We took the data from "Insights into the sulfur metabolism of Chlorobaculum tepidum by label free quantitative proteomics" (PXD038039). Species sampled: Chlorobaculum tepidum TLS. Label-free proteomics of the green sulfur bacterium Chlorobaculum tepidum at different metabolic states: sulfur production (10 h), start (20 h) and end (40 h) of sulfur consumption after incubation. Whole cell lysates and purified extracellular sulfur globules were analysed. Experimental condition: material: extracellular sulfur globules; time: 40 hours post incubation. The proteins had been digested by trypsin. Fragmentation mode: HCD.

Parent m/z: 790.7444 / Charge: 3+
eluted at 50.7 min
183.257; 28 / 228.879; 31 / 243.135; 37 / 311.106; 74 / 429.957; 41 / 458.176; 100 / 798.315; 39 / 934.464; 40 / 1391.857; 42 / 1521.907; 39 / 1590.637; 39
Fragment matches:
  934.464 y8
  243.135 b2
Assignment: ELLEADAVLPSLNAGSPELFER (possible, 60%)
Measured neutral mass: 2369.211 Da